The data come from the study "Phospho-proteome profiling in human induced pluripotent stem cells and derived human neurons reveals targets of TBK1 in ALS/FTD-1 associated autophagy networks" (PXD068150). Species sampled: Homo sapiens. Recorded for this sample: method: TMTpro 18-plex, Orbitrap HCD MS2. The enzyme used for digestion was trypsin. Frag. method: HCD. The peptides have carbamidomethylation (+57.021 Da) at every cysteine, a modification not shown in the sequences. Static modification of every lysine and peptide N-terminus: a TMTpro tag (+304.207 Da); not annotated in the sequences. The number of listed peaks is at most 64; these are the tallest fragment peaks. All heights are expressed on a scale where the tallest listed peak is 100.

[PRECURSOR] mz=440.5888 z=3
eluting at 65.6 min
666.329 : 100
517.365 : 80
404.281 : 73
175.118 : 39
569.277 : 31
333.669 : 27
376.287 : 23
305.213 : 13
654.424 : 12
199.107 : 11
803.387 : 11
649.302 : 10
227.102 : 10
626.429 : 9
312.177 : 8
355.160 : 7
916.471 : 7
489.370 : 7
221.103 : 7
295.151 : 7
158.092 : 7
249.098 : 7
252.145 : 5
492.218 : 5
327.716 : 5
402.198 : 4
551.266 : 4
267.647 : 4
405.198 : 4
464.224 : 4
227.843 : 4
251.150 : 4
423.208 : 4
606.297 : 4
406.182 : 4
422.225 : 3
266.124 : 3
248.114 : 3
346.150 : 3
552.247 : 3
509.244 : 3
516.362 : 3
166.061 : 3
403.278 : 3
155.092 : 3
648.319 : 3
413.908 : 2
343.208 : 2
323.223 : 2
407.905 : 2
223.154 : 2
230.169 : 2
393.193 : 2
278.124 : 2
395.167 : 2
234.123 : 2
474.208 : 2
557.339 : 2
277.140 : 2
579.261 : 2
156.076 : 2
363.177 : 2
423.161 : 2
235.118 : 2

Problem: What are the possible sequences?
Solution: VLHPEQHR, high, 99%

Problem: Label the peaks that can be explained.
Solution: y1 +R at 175.118, y2 +H at 312.177, y4 +EQ at 569.277, y5 +P at 666.329, y5²⁺ at 333.669, y6 +H at 803.387, y6²⁺ at 402.198, y7 +L at 916.471, b1 +V at 404.281, b2 +L at 517.365, b3 +H at 654.424, b3²⁺ at 327.716, y1-NH3 at 158.092, y2-NH3 at 295.151, y3-H2O at 422.225, y3-NH3 at 423.208, y4-H2O at 551.266, y4-NH3 at 552.247, y5-H2O at 648.319, y5-NH3 at 649.302, y6-H2O²⁺ at 393.193, a1 at 376.287, a2 at 489.370, a3 at 626.429, int PE-CO at 199.107, int LH-CO at 223.154, int PE at 227.102, int HP at 235.118, int LH at 251.150, int QH at 266.124, int PEQ at 355.160, int EQH at 395.167, int HPEQ at 492.218, cleaved tag at 305.213

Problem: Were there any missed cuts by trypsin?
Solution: Zero missed sites.

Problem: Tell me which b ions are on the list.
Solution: b1, b2 and b3.

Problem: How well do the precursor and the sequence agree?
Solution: Calculation gives m/z 440.5883, hence an error of +1.1 ppm.